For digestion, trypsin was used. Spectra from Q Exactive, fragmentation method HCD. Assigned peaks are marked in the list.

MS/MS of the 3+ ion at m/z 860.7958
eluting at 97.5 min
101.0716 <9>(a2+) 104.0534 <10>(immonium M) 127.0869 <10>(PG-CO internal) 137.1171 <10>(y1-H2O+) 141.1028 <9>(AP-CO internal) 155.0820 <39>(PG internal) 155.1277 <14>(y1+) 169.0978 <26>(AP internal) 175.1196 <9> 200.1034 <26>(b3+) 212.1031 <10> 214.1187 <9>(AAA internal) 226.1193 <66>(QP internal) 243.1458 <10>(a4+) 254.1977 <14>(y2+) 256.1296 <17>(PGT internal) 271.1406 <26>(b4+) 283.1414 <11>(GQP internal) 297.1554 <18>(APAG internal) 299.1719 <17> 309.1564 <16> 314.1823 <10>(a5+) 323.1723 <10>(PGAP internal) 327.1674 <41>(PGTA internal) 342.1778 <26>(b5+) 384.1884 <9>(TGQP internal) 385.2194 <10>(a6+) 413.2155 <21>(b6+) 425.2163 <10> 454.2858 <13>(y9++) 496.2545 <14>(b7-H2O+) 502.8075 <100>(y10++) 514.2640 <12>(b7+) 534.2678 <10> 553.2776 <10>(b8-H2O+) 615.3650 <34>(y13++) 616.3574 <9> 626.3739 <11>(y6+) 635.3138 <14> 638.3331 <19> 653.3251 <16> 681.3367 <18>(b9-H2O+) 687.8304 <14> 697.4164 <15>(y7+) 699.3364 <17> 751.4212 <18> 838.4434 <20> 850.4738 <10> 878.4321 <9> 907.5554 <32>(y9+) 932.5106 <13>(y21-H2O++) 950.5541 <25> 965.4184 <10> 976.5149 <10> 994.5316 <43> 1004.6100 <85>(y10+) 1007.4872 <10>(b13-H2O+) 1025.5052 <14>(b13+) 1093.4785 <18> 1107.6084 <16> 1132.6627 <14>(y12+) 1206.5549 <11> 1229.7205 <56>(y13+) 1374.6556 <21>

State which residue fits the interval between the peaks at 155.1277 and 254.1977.
Observed difference: 99.0700. Matching residue: valine (V). Residue mass: 99.0684.

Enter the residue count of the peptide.
Residues: 30.

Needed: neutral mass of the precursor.
2579.366 Da, calculated as (m/z − 1.00728) × 3.

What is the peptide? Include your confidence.
GAAAAATGQPGTAPAGTPGAPPLAGMAIVK[Label:13C(6)15N(2)] [99%]

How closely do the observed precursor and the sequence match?
Since the calculated m/z is 860.7946, the error works out to +1.3 ppm.

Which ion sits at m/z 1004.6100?
Peak m/z 1004.6100 -> y10+: the last 10 residues (PPLAGMAIVK), charge 1+.